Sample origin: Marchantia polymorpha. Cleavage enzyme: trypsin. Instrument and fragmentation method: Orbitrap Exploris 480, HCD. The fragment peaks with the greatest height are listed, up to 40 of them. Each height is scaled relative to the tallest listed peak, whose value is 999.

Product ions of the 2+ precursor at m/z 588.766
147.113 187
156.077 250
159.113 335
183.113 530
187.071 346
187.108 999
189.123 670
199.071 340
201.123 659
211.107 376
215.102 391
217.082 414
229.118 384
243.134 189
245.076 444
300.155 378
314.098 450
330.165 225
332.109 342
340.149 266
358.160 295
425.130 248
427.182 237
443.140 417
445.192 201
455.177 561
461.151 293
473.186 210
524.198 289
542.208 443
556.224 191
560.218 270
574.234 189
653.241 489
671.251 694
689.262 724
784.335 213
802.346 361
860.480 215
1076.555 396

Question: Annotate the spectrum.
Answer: [(187.071, "AD internal"), (187.108, "DV-CO internal"), (189.123, "y2"), (199.071, "SE-H2O internal"), (201.123, "a2"), (211.107, "b2-H2O"), (215.102, "DV internal"), (217.082, "SE internal"), (229.118, "b2"), (243.134, "EL internal"), (245.076, "ED internal"), (300.155, "LAD internal"), (314.098, "EDS-H2O internal"), (330.165, "a3"), (332.109, "EDS internal"), (340.149, "b3-H2O"), (358.160, "b3"), (445.192, "a4"), (455.177, "b4-H2O"), (461.151, "EDSE internal"), (473.186, "b4"), (542.208, "b5-H2O"), (560.218, "b5"), (671.251, "b6-H2O"), (689.262, "b6"), (784.335, "b7-H2O"), (802.346, "b7")]

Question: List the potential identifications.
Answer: EVEDSELADVA
Confidence in the match: firm
Other contenders: none close

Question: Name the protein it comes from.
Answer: RuBisCO large subunit-binding protein subunit beta, chloroplastic (AXG93_3040s1370, A0A176VZV5), residues 205 to 215.

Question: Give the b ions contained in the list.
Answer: b2, b3, b4, b5, b6 and b7.

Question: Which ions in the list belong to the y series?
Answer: y2.